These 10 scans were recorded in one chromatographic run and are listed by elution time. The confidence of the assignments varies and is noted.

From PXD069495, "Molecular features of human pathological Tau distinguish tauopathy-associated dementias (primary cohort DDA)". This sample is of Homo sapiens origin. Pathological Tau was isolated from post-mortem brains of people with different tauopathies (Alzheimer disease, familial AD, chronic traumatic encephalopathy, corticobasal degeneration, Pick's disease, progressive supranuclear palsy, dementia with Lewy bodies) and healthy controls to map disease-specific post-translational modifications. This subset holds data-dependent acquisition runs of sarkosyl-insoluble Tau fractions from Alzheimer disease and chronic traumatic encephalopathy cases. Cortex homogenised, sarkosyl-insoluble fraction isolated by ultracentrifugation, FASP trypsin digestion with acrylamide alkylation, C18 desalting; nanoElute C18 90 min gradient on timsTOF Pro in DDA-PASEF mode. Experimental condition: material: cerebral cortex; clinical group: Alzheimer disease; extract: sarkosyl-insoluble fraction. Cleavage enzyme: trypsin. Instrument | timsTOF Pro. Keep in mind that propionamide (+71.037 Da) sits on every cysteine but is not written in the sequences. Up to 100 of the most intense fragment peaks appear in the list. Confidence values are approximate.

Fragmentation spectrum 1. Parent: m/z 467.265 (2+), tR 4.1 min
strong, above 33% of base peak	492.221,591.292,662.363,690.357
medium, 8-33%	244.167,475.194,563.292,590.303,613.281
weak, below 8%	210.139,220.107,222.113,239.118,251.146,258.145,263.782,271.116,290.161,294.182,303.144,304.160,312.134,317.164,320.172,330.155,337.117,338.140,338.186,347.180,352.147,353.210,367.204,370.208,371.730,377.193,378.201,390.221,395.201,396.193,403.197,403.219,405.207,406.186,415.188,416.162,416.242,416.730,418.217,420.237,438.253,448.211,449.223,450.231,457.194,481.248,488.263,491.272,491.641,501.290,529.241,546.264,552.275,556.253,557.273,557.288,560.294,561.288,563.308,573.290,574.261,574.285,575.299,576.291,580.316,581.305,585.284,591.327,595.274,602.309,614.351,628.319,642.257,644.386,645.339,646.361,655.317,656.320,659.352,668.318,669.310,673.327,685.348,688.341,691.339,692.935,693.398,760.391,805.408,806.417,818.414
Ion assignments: 244.17 is y(2) | 614.35 is y(6) | 320.17 is b(2) | 377.19 is b(3) | 492.22 is b(4) | 591.29 is b(5) | 690.36 is b(6) | 303.14 is b(2)-NH3 | 475.19 is b(4)-NH3 | 574.26 is b(5)-NH3 | 673.33 is b(6)-NH3 | 563.29 is a(5) | 662.36 is a(6)
Likeliest peptide: YRGDVVPK - 90%
Mods: none
Calculated monoisotopic mass: 932.5080 Da
Residues the ladder does not order: Y1-R2, P7-K8

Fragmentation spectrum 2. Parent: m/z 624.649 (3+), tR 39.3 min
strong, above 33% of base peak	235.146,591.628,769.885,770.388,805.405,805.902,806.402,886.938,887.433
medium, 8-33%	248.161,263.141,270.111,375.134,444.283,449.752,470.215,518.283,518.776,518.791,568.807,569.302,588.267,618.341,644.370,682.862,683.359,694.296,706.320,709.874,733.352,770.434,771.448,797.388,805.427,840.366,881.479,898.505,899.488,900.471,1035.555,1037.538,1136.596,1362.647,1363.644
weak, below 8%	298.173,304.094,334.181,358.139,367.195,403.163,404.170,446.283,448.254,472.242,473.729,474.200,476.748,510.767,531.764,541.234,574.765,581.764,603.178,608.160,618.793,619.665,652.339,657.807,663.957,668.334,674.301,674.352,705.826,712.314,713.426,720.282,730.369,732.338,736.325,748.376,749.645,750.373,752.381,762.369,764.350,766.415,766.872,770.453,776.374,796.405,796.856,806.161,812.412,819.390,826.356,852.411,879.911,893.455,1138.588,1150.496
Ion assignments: 248.16 is y(2) | 444.28 is y(4) | 713.43 is y(7) | 770.43 is y(8) | 898.51 is y(9) | 449.75 is y(9)^2 | 1035.56 is y(10) | 518.28 is y(10)^2 | 1136.60 is y(11) | 568.81 is y(11)^2 | 618.34 is y(12)^2 | 682.86 is y(13)^2 | 769.89 is y(14)^2 | 805.41 is y(15)^2 | 886.94 is y(16)^2 | 591.63 is y(16)^3 | 263.14 is b(2) | 334.18 is b(3) | 736.33 is b(6) | 881.48 is y(9)-NH3 | 674.35 is y(13)-NH3^2 | 796.41 is y(15)-H2O^2 | 705.83 is b(13)-H2O^2 | 706.32 is b(13)-NH3^2 | 235.15 is a(2) | 367.20 is internal LSS(-h2o)P | 375.13 is internal ACE | 403.16 is internal CEV | 474.20 is internal ACEV | 683.36 is y(13)^2 M+1 | 770.39 is y(14)^2 M+1 | 805.90 is y(15)^2 M+1 | 806.40 is y(15)^2 M+2 | 887.43 is y(16)^2 M+1
Likeliest peptide: VYACEVTHQGLSS(-h2o)PVTK - 45% / VYACEVTHQGLS(-h2o)SPVTK - 45%

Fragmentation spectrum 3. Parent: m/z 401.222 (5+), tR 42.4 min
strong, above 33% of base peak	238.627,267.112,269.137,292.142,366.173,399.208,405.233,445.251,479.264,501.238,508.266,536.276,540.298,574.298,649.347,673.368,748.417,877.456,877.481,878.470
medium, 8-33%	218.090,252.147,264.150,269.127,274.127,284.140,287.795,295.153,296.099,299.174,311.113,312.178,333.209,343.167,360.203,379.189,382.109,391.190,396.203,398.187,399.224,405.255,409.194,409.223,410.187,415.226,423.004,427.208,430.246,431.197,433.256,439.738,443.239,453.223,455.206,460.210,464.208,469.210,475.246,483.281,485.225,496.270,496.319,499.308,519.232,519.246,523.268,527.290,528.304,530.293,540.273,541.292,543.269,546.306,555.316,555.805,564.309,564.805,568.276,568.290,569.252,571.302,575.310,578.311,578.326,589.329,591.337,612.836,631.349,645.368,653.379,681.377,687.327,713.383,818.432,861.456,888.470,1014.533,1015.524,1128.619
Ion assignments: 312.18 is y(2) | 399.21 is y(3) | 536.28 is y(4) | 649.35 is y(5) | 748.42 is y(6) | 877.46 is y(7) | 1014.53 is y(8) | 564.31 is y(9)^2 | 612.84 is y(10)^2 | 292.14 is b(3) | 455.21 is b(4) | 568.29 is b(5) | 681.38 is b(6) | 295.15 is y(2)-NH3 | 519.25 is y(4)-NH3 | 631.35 is y(5)-H2O | 555.81 is y(9)-NH3^2 | 274.13 is b(3)-H2O | 264.15 is a(3) | 427.21 is a(4) | 540.30 is a(5) | 653.38 is a(6) | 398.19 is internal PHY | 475.25 is internal IHSH | 479.26 is internal IHEV | 574.30 is internal PPIHE | 673.37 is internal PPIHEV | 564.81 is y(9)^2 M+1
Likeliest peptide: GPHYLLPPIHEVIHSHR - 99%
Mods: none
Calculated monoisotopic mass: 2001.0697 Da
Residues the ladder does not order: G1-H3, H16-R17

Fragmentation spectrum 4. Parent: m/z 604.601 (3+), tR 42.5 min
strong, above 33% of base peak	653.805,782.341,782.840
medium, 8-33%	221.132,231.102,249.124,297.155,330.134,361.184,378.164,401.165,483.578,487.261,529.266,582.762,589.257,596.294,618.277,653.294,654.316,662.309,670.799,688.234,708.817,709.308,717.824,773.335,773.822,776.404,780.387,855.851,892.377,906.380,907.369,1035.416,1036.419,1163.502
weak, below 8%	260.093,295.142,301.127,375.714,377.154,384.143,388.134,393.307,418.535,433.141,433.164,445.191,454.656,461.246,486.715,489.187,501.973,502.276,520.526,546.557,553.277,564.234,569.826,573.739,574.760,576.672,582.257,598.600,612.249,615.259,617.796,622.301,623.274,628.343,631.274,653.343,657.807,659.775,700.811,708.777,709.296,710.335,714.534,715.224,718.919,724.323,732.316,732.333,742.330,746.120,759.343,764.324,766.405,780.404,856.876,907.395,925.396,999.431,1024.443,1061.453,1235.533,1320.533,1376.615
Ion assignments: 361.18 is y(3) | 732.33 is y(6) | 906.38 is y(7) | 1035.42 is y(8) | 1163.50 is y(9) | 582.26 is y(9)^2 | 653.29 is y(11)^2 | 717.82 is y(12)^2 | 782.34 is y(13)^2 | 249.12 is b(2) | 378.16 is b(3) | 573.74 is y(9)-NH3^2 | 708.82 is y(12)-H2O^2 | 709.31 is y(12)-NH3^2 | 773.34 is y(13)-H2O^2 | 773.82 is y(13)-NH3^2 | 631.27 is b(6)-H2O | 221.13 is a(2) | 598.60 is p-H2O^3 | 401.17 is internal EEAA | 433.14 is internal ECE | 782.84 is y(13)^2 M+1
Likeliest peptide: TFEEAAKECENQDAR - 99%
Mods: only the fixed ones
Calculated monoisotopic mass: 1810.7792 Da
Residues the ladder does not order: T1-F2, E10-Q12, D13-R15

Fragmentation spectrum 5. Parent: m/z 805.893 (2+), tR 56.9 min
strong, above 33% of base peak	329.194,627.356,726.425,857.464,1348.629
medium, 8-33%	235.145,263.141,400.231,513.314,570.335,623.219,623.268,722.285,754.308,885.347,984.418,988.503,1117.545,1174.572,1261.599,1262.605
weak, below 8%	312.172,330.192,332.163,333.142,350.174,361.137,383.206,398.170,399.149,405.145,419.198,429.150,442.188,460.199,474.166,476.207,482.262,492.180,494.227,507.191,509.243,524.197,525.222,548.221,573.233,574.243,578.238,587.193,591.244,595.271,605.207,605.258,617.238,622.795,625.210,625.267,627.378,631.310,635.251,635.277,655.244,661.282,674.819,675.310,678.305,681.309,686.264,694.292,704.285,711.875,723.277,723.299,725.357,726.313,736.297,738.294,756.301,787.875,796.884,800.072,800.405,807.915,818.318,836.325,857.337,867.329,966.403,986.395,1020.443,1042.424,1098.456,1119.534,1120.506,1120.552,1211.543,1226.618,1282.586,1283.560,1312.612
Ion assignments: 329.19 is y(3) | 400.23 is y(4) | 513.31 is y(5) | 570.34 is y(6) | 627.36 is y(7) | 726.43 is y(8) | 857.46 is y(9) | 988.50 is y(10) | 1117.55 is y(11) | 1174.57 is y(12) | 1261.60 is y(13) | 631.31 is y(13)^2 | 1348.63 is y(14) | 674.82 is y(14)^2 | 263.14 is b(2) | 350.17 is b(3) | 494.23 is b(5) | 623.27 is b(6) | 754.31 is b(7) | 885.35 is b(8) | 984.42 is b(9) | 1098.46 is b(11) | 1211.54 is b(12) | 1282.59 is b(13) | 312.17 is y(3)-NH3 | 383.21 is y(4)-NH3 | 622.80 is y(13)-NH3^2 | 332.16 is b(3)-H2O | 419.20 is b(4)-H2O | 476.21 is b(5)-H2O | 605.26 is b(6)-H2O | 736.30 is b(7)-H2O | 867.33 is b(8)-H2O | 966.40 is b(9)-H2O | 235.15 is a(2) | 595.27 is a(6) | 726.31 is a(7) | 796.88 is p-H2O^2 | 361.14 is internal SSGE | 405.15 is internal SGEM | 1262.61 is y(13) M+1
Likeliest peptide: YVSSGEMMVGGLAPGR - 99%
Mods: none
Calculated monoisotopic mass: 1609.7592 Da
Residues the ladder does not order: Y1-V2, P14-R16

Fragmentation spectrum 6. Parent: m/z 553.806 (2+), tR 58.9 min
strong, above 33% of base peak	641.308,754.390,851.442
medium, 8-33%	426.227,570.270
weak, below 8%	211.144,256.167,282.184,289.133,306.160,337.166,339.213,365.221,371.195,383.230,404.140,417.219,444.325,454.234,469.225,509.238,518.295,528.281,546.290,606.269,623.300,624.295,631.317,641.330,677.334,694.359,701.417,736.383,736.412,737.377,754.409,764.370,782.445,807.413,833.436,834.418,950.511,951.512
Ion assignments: 306.16 is y(2) | 469.23 is y(3) | 570.27 is y(4) | 641.31 is y(5) | 754.39 is y(6) | 851.44 is y(7) | 426.23 is y(7)^2 | 950.51 is y(8) | 256.17 is b(3) | 289.13 is y(2)-NH3 | 623.30 is y(5)-H2O | 736.38 is y(6)-H2O | 737.38 is y(6)-NH3 | 833.44 is y(7)-H2O | 834.42 is y(7)-NH3 | 417.22 is y(7)-H2O^2 | 211.14 is internal PL | 282.18 is internal PLA | 383.23 is internal PLAT | 546.29 is internal PLATY | 677.33 is internal PLATYM | 951.51 is y(8) M+1
Likeliest peptide: GVVPLATYMR - 99%
Mods: none
Calculated monoisotopic mass: 1105.5954 Da
Residues the ladder does not order: G1-V2, M9-R10

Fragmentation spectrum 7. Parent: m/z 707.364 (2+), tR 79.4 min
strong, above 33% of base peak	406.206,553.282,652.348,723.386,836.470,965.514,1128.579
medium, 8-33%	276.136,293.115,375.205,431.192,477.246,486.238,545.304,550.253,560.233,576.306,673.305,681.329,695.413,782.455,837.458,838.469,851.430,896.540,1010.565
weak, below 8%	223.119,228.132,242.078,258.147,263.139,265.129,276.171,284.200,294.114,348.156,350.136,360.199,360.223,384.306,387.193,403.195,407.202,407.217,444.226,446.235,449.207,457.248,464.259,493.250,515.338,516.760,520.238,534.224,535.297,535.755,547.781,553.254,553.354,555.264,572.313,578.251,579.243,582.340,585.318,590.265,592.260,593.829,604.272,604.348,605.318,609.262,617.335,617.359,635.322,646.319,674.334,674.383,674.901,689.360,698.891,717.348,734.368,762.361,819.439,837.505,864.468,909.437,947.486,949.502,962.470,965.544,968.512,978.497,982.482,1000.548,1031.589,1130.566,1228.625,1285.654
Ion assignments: 406.21 is y(3) | 553.28 is y(4) | 652.35 is y(5) | 723.39 is y(6) | 836.47 is y(7) | 965.51 is y(8) | 1128.58 is y(9) | 449.21 is b(4) | 578.25 is b(5) | 762.36 is b(7) | 635.32 is y(5)-NH3 | 819.44 is y(7)-NH3 | 605.32 is y(10)-H2O^2 | 431.19 is b(4)-H2O | 560.23 is b(5)-H2O | 258.15 is a(3) | 550.25 is a(5) | 734.37 is a(7) | 263.14 is internal VY | 276.14 is internal FQ | 293.12 is internal YE | 375.21 is internal VFQ
Likeliest peptide: EGVYELAVFQMK - 99%
Mods: none
Calculated monoisotopic mass: 1412.7010 Da
Residues the ladder does not order: E1-V3, Q10-K12

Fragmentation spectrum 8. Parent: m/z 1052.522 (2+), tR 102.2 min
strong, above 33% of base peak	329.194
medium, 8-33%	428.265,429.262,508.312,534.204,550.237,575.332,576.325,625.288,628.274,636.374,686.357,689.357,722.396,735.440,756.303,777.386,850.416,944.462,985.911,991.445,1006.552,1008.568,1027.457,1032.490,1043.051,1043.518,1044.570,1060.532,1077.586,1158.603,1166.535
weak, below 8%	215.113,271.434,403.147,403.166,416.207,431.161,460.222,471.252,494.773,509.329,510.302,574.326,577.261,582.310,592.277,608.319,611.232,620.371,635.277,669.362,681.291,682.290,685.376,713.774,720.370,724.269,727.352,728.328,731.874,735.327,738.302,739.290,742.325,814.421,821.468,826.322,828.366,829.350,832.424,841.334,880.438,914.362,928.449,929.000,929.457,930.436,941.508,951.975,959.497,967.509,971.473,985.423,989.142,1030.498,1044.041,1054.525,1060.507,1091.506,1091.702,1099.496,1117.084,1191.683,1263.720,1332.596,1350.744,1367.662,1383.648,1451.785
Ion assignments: 329.19 is y(3) | 428.27 is y(4) | 575.33 is y(5) | 722.40 is y(6) | 821.47 is y(7) | 1006.55 is y(9) | 1077.59 is y(10) | 959.50 is y(17)^2 | 756.30 is b(6) | 1027.46 is b(9) | 215.11 is y(2)-NH3 | 738.30 is b(6)-H2O | 1043.52 is p-H2O^2
Likeliest peptide: DAFCFTSALAGQVFFVPGR - 99%
Mods: only the fixed ones
Calculated monoisotopic mass: 2103.0248 Da
Residues the ladder does not order: D1-A2, F3-T6, S7-L9, G11-Q12, P17-R19

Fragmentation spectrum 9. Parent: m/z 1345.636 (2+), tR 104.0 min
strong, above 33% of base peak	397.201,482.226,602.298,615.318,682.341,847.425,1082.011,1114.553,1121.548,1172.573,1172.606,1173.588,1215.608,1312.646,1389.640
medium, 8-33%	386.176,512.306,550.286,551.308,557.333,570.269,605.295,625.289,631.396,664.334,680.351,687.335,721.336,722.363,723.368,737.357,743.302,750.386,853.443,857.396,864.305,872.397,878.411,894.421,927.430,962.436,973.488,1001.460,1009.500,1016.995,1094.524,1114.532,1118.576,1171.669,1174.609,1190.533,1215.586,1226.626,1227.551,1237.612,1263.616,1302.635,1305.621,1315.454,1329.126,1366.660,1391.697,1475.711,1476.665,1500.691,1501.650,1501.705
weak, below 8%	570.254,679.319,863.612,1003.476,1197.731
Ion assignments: 550.29 is y(5) | 679.32 is y(6) | 847.43 is y(8) | 962.44 is y(9) | 1172.57 is y(11) | 1475.71 is y(14) | 1001.46 is b(9) | 1114.55 is b(10) | 1215.59 is b(11) | 1302.64 is b(12) | 1389.64 is b(13) | 482.23 is b(5)-NH3 | 1500.69 is b(14)-H2O | 1501.65 is b(14)-NH3 | 1501.71 is b(14)-H2O M+1
Likeliest peptide: QGLEAMEEILTSSEPLDPAEVGDLF - 90%
Mods: none
Calculated monoisotopic mass: 2689.2680 Da
Residues the ladder does not order: Q1-I9, P15-L16, P18-A19, V21-F25

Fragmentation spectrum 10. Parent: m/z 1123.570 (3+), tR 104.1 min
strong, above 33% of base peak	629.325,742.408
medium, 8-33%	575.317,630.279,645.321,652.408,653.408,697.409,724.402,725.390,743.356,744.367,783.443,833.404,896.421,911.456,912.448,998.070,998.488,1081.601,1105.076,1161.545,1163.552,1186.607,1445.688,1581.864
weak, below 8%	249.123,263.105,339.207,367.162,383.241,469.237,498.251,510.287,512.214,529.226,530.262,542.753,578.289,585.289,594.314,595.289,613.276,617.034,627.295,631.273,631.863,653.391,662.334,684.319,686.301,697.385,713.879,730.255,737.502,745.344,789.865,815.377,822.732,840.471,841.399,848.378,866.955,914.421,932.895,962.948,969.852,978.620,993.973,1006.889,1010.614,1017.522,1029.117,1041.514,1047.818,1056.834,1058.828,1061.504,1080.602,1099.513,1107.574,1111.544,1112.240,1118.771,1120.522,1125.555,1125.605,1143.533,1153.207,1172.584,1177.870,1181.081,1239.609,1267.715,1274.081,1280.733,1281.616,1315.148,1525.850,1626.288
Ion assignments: 529.23 is y(4) | 630.28 is y(5) | 743.36 is y(6) | 911.46 is y(8) | 998.49 is y(9) | 1161.55 is y(10) | 1445.69 is y(14) | 530.26 is b(6) | 629.33 is b(7) | 742.41 is b(8) | 1080.60 is b(11) | 1280.73 is b(13) | 1581.86 is b(16) | 249.12 is y(2)-H2O | 1143.53 is y(10)-H2O | 724.40 is b(8)-H2O | 725.39 is b(8)-NH3 | 645.32 is internal PALTDF
Likeliest peptide: NVTASGVIPQISLIMGPCAGGAVYSPALTDFTF - 90%
Mods: only the fixed ones
Calculated monoisotopic mass: 3367.6832 Da
Residues the ladder does not order: N1-G6, P9-I11, S12-L13, I14-G16, P17-A19, G20-V23, P26-A27, D30-F33